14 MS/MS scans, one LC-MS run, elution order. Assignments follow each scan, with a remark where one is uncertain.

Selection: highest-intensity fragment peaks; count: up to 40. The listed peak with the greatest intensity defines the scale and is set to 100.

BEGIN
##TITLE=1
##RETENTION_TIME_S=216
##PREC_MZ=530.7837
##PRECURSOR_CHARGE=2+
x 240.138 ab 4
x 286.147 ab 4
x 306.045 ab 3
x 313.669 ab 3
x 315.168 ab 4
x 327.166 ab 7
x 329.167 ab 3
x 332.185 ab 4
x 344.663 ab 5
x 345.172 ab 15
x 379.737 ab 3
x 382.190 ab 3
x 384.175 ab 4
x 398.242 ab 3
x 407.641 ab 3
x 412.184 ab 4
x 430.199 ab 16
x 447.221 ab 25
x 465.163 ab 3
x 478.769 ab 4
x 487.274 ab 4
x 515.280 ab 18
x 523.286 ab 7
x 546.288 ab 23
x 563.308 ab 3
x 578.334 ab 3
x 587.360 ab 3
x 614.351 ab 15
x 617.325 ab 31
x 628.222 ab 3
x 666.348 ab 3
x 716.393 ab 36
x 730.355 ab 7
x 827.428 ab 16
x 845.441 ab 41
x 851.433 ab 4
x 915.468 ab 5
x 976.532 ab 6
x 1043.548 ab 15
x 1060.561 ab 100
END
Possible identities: {"SKEVAVN[Deamidated]GQK": 0.65, "SKEVAVNGQ[Deamidated]K": 0.30}
Taxon: Flavobacterium johnsoniae; Observed mass: 1059.553 Da
Ions assigned for the leading candidate: {"447.221": "y4", "546.288": "y5", "617.325": "y6", "716.393": "y7", "845.441": "y8", "487.274": "y9 2+", "345.172": "b3", "515.280": "b5", "614.351": "b6", "315.168": "y3-NH3", "430.199": "y4-NH3", "827.428": "y8-H2O", "327.166": "b3-H2O", "1060.561": "parent"}

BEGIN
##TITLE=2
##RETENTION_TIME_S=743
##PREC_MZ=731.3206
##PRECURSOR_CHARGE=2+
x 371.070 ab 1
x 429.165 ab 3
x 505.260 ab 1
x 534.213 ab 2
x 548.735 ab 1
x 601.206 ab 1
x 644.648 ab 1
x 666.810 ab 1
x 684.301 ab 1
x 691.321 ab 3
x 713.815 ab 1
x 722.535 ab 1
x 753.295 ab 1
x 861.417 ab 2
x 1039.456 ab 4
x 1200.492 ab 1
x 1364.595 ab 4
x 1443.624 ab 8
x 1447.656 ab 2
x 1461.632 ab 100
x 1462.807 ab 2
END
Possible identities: {"PDTDGDGIADKDDK": 0.90}
Modifications: none; Chemical formula: C58H92N16O28; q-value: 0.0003; Observed mass: 1460.627 Da
Ions assigned: {"505.260": "y4", "691.321": "y6", "861.417": "y8", "1364.595": "y13", "429.165": "b4", "601.206": "b6", "1200.492": "b12", "753.295": "b8-H2O", "1461.632": "parent"}

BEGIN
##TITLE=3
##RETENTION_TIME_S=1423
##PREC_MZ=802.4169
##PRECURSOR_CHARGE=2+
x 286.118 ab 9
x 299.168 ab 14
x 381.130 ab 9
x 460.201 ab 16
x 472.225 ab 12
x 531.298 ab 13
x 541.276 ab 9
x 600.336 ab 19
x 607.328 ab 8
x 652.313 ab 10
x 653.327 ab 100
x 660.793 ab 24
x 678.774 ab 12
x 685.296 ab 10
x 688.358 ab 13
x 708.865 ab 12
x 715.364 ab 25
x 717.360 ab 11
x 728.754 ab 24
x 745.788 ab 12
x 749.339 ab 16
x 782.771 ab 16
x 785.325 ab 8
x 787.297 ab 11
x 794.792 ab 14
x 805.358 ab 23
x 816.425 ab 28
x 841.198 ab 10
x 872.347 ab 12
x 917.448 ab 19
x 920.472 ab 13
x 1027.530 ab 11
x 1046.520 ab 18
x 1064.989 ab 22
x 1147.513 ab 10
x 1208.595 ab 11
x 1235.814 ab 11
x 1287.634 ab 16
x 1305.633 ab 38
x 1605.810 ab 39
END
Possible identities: {"VAQPYGATTN[Deamidated]NLPTR": 0.70, "VAQPYGATTNN[Deamidated]LPTR": 0.05}
Observed mass: 1602.819 Da
Ions assigned for the leading candidate: {"600.336": "y5", "715.364": "y6", "816.425": "y7", "1208.595": "y11", "1305.633": "y12", "653.327": "y12 2+", "717.360": "y13 2+", "299.168": "b3", "1027.530": "y10-H2O", "1287.634": "y12-H2O", "541.276": "b5-H2O"}

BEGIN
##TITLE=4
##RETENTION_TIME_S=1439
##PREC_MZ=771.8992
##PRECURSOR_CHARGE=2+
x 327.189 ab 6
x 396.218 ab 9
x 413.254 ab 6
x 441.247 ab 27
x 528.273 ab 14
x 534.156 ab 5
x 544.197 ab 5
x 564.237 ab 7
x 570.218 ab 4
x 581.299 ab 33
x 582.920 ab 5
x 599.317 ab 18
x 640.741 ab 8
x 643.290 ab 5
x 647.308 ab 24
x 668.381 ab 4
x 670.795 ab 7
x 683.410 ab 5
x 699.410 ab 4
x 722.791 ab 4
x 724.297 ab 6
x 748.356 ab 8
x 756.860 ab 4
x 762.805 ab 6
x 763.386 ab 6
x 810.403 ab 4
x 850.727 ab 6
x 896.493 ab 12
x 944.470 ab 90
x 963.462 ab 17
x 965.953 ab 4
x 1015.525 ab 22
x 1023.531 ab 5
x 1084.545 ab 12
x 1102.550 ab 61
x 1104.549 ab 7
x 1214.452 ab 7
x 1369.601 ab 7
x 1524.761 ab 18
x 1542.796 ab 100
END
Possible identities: {"AGVNVSAPVTGPSGSSR": 0.90}
Modifications: none; Chemical formula: C63H107N21O24; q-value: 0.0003; Observed mass: 1541.784 Da
Ions assigned: {"647.308": "y7", "748.356": "y8", "944.470": "y10", "1015.525": "y11", "1102.550": "y12", "441.247": "b5", "528.273": "b6", "599.317": "b7", "896.493": "b10", "1084.545": "y12-H2O", "581.299": "b7-H2O", "413.254": "a5", "763.386": "parent-NH3 2+", "1542.796": "parent"}

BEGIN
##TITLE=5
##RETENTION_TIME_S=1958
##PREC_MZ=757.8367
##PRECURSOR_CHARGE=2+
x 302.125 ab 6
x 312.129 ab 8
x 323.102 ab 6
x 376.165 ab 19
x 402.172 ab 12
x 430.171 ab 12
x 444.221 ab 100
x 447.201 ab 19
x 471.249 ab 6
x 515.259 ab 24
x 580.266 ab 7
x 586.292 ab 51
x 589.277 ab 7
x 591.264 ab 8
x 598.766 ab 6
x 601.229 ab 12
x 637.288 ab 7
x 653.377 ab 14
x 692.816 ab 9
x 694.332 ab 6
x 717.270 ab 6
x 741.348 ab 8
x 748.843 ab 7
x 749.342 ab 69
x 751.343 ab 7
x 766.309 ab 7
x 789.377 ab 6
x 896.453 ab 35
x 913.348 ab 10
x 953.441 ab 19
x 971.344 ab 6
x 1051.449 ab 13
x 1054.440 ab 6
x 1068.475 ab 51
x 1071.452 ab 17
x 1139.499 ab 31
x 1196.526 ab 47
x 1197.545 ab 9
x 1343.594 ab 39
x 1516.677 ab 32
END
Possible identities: {"NGFGAN[Deamidated]GFYAAPGDR": 0.99}
Modifications: deamidation on N6; Chemical formula: C67H91N19O22; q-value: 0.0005; Observed mass: 1513.659 Da
Ions assigned: {"444.221": "y4", "515.259": "y5", "586.292": "y6", "953.441": "y9", "1068.475": "y10", "1139.499": "y11", "1196.526": "y12", "598.766": "y12 2+", "1343.594": "y13", "376.165": "b4", "447.201": "b5", "766.309": "b8", "1071.452": "b11", "1051.449": "y10-NH3", "430.171": "b5-NH3", "601.229": "b7-H2O", "1054.440": "b11-NH3", "748.843": "parent-H2O 2+"}

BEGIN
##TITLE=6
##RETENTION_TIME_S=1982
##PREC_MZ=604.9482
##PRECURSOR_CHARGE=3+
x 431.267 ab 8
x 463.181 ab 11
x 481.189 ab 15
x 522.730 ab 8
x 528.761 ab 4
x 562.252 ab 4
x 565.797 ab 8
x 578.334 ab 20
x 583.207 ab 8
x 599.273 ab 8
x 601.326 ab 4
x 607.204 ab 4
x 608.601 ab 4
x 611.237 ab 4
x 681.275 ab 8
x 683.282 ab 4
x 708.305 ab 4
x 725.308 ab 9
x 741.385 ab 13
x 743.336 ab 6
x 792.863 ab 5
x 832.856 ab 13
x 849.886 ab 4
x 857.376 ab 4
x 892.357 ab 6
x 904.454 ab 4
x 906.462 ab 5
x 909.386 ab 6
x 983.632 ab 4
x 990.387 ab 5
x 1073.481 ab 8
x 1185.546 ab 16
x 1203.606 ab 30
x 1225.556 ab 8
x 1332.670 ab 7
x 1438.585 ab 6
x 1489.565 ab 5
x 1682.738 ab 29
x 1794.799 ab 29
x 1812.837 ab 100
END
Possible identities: {"IDVEEGNKYYFGNIK with an aluminium ion in place of three protons (+23.958 Da); the site is not settled": 0.90}
Observed mass: 1811.823 Da
Ions assigned: {"431.267": "y4", "578.334": "y5", "741.385": "y6", "904.454": "y7", "1203.606": "y10", "1332.670": "y11", "743.336": "y12 2+", "792.863": "y13 2+", "481.189": "b4", "909.386": "b8", "1682.738": "y14-NH3", "463.181": "b4-H2O", "892.357": "b8-NH3", "683.282": "b11-NH3 2+", "599.273": "parent-NH3 3+", "1812.837": "parent"}

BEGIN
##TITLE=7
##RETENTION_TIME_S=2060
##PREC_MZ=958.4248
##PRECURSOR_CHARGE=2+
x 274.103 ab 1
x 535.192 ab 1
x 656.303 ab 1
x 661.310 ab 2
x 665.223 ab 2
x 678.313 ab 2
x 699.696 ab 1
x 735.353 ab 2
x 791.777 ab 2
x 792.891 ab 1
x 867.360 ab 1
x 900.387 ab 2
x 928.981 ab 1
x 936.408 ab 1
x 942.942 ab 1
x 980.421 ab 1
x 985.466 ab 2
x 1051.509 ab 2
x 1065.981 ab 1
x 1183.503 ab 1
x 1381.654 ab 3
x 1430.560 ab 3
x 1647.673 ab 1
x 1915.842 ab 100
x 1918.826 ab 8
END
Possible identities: {"MSADMESIMK[Carbamidomethyl]GYQDPR": 0.35, "MSADMESIM[Carbamidomethyl]KGYQDPR": 0.05}
Observed mass: 1914.835 Da
Ions assigned for the leading candidate: {"678.313": "y5", "735.353": "y6", "1051.509": "y8", "665.223": "b6", "1915.842": "parent"}

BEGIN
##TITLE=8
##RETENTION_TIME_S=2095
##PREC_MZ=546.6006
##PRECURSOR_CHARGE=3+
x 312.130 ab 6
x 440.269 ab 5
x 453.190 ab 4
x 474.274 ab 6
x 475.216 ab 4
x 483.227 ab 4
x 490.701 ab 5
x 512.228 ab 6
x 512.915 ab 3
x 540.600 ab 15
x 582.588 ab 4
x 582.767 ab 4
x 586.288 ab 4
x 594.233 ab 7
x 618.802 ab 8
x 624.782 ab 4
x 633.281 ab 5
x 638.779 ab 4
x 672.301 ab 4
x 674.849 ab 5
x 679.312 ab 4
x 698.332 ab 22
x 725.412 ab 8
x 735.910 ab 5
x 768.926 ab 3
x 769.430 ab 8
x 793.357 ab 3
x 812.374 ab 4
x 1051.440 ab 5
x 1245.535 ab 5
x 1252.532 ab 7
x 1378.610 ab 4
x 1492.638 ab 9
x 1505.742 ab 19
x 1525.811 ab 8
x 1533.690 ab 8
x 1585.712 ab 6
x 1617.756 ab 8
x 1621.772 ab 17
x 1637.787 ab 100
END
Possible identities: {"NKLNDLEDALQQAK and a potassium ion in place of a proton (+37.956 Da), position not fixed by the fragments": 0.30}
Observed mass: 1636.780 Da
Ions assigned: {"474.274": "y4", "698.332": "y12 2+", "312.130": "b5 2+", "490.701": "b8 2+", "1051.440": "b9", "582.767": "b10 2+", "633.281": "y11-NH3 2+", "1378.610": "y12-NH3", "1505.742": "y13-H2O", "540.600": "parent-H2O 3+", "1637.787": "parent"}

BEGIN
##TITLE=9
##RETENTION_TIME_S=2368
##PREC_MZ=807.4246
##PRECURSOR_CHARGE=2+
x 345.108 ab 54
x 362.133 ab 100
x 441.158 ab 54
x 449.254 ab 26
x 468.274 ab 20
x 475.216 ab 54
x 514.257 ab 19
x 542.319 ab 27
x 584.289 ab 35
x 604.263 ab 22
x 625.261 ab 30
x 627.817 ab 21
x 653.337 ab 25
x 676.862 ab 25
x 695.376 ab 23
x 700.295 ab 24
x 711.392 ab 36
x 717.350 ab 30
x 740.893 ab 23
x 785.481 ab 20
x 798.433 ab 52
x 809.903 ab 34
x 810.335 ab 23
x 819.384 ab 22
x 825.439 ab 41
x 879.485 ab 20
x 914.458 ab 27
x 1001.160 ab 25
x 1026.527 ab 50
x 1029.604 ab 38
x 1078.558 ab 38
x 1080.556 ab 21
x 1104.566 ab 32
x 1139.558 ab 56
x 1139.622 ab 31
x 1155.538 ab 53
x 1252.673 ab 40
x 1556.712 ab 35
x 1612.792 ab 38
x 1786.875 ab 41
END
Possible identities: {"IITTGPQSVELINND": 0.90}
Modifications: none; Chemical formula: C69H116N18O26; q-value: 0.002; Taxon: Flavobacterium johnsoniae; Observed mass: 1612.835 Da
Ions assigned: {"362.133": "y3", "475.216": "y4", "717.350": "y6", "711.392": "b7", "798.433": "b8", "1026.527": "b10", "1139.622": "b11", "345.108": "y3-NH3", "468.274": "b5-H2O", "879.485": "b9-H2O"}

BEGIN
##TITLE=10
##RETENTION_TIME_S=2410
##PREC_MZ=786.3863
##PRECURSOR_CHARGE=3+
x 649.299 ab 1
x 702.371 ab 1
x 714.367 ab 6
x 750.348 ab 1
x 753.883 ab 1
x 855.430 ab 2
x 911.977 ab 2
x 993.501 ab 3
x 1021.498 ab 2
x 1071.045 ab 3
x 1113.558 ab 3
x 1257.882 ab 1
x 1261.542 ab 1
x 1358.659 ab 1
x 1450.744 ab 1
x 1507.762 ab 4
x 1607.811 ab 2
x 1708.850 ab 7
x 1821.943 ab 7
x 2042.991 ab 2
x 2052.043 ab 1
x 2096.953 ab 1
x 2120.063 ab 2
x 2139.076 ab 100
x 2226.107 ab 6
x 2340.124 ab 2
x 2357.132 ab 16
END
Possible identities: {"MSPGYLTTGPGIYWSKDENLK": 0.90}
Modifications: none; Chemical formula: C107H161N25O33S; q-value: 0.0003; Observed mass: 2356.137 Da
Ions assigned: {"753.883": "y13 2+", "1607.811": "y14", "1708.850": "y15", "1821.943": "y16", "2139.076": "y19", "2226.107": "y20", "1113.558": "y20 2+", "649.299": "b6", "750.348": "b7"}

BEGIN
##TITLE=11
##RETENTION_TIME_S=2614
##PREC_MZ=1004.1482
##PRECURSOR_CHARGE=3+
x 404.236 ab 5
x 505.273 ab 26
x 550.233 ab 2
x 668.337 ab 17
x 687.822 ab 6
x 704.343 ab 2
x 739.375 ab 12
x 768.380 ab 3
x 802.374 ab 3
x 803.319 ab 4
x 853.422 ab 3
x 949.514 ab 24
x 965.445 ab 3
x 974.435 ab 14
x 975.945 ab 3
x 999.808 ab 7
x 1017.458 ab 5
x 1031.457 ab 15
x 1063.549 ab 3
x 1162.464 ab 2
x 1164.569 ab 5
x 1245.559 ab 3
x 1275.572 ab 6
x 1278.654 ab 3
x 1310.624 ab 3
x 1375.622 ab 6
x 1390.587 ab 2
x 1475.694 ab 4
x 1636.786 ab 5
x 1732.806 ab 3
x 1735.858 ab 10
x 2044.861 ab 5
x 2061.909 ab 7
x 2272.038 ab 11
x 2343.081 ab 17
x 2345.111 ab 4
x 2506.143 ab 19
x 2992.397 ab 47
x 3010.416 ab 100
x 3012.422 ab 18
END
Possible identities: {"DAN[Ammonia-loss]GHYYGISTIVTQENTNPLAYTQTR": 0.30}
Observed mass: 3009.423 Da
Ions assigned: {"505.273": "y4", "668.337": "y5", "739.375": "y6", "949.514": "y8", "1063.549": "y9", "1278.654": "y11", "704.343": "y12 2+", "768.380": "y13 2+", "1636.786": "y14", "1735.858": "y15", "1162.464": "b11", "1275.572": "b12", "687.822": "b13 2+", "1475.694": "b14", "802.374": "b15 2+", "1732.806": "b16", "974.435": "b18 2+", "2061.909": "b19", "1031.457": "b19 2+", "2272.038": "b21", "2343.081": "b22", "2506.143": "b23", "965.445": "b18-H2O 2+", "2044.861": "b19-NH3", "3010.416": "parent"}

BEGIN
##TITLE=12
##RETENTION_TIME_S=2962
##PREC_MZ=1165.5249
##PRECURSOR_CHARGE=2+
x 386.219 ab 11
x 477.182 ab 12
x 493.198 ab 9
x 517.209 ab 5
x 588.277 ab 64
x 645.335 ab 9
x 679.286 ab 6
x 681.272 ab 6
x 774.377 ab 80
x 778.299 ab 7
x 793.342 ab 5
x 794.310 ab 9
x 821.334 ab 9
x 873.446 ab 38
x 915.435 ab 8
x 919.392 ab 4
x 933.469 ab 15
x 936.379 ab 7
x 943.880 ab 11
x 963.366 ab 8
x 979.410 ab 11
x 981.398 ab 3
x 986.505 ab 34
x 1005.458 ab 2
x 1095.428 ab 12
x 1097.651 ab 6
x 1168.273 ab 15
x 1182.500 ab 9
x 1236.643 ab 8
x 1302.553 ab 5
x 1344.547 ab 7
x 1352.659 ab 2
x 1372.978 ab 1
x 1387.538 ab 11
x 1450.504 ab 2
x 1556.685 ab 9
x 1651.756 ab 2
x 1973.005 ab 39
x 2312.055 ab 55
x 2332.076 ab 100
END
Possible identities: {"SNQYWNWN[Deamidated]SYLVSVSDNPR": 0.65, "SNQYWN[Deamidated]WNSYLVSVSDNPR": 0.35}
Taxon: Flavobacterium johnsoniae; Observed mass: 2329.035 Da
Ions assigned for the leading candidate: {"386.219": "y3", "588.277": "y5", "774.377": "y7", "873.446": "y8", "1236.643": "y11", "1651.756": "y14", "493.198": "b4", "679.286": "b5", "793.342": "b6", "979.410": "b7", "1344.547": "b10", "1556.685": "b12"}

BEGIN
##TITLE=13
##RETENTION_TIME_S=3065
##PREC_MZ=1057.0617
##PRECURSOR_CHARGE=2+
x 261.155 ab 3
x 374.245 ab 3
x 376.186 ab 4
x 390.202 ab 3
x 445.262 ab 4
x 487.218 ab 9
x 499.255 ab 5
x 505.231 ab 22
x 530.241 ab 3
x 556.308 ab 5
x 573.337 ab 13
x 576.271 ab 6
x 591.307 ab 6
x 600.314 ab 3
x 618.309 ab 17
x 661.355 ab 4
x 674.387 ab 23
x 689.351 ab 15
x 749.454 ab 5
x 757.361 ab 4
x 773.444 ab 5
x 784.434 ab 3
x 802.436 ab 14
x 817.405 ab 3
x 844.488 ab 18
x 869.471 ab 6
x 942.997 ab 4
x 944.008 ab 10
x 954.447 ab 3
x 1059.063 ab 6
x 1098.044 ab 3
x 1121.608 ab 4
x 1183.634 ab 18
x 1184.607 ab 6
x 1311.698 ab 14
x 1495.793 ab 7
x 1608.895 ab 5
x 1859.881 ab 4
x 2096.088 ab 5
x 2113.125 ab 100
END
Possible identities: {"EVFEIALQN[Ammonia-loss]EIAVTQAINK": 0.70}
Observed mass: 2112.109 Da
Ions assigned: {"261.155": "y2", "374.245": "y3", "573.337": "y5", "674.387": "y6", "773.444": "y7", "844.488": "y8", "1183.634": "y11", "1311.698": "y12", "1495.793": "y14", "1608.895": "y15", "869.471": "y16 2+", "942.997": "y17 2+", "376.186": "b3", "505.231": "b4", "618.309": "b5", "689.351": "b6", "802.436": "b7", "556.308": "y5-NH3", "487.218": "b4-H2O", "600.314": "b5-H2O", "784.434": "b7-H2O", "661.355": "a6", "2113.125": "parent", "390.202": "internal FEI"}

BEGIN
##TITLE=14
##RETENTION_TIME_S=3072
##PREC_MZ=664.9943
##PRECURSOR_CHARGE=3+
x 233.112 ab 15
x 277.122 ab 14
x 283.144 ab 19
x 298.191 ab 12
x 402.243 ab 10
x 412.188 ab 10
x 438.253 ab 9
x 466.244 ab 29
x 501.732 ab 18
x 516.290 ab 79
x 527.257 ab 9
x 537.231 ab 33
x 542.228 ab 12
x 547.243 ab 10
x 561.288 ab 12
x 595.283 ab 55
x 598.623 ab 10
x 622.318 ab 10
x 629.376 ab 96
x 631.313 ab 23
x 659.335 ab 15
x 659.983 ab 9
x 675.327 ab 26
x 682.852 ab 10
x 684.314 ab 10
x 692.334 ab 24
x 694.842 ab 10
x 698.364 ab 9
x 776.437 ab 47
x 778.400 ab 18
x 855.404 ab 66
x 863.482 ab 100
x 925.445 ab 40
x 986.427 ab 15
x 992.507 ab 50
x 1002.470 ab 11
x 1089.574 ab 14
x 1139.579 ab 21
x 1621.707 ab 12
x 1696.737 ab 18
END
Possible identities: {"YFTAQNPFVFFSPYHK": 0.80}
Observed mass: 1991.961 Da
Ions assigned: {"631.313": "y5", "778.400": "y6", "925.445": "y7", "412.188": "b3", "527.257": "y4-NH3", "682.852": "y11-H2O 2+", "283.144": "a2"}

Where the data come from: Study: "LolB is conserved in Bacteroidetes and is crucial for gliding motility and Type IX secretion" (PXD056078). The sample analysed here came from Flavobacterium johnsoniae. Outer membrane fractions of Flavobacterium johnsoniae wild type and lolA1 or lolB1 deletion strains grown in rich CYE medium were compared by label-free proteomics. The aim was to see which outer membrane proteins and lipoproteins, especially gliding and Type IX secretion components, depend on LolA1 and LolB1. The digest was prepared with trypsin. Mass spectrometer: timsTOF Pro.